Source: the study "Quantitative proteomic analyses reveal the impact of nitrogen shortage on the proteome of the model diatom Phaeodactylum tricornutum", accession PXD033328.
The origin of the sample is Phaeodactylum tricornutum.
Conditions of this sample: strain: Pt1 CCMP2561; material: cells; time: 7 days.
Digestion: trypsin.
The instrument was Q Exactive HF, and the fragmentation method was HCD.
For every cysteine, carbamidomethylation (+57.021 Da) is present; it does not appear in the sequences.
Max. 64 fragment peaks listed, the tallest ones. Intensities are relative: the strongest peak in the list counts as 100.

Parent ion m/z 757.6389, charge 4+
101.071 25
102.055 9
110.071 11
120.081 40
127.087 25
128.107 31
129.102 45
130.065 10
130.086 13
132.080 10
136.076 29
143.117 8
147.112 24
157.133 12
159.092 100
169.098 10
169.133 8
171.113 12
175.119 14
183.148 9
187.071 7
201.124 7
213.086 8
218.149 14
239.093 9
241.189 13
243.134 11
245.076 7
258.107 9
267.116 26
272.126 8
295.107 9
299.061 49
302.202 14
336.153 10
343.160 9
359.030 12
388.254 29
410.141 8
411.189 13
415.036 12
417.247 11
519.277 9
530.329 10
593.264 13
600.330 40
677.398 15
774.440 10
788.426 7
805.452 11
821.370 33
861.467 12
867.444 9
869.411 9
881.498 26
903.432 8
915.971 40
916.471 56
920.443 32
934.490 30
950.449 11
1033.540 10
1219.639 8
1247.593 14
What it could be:
* LAQEQGVDAVWPGWGHASEKPALPDGLAK (probable)
PTMs: none | Molecular formula: C137H207N37O41 | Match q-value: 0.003 | Source protein: Acetyl-coa carboxylase (ACC1, B7G7S4) | Precursor neutral mass: 3026.526 Da | Order not shown by the fragments: L1-W11, G13-K20, P21-L23, P24-D25, G26-L27
Annotation:
147.11	y1
218.15	y2
388.25	y4
600.33	y6
881.50	y9
867.44	y17++
915.97	y18++
129.10	y1-H2O
130.09	y1-NH3
201.12	y2-NH3
243.13	y5-H2O++
157.13	a2
343.16	GVDA internal
101.07	immonium Q
102.06	immonium E
110.07	immonium H
159.09	immonium W
916.47	y18++ isotope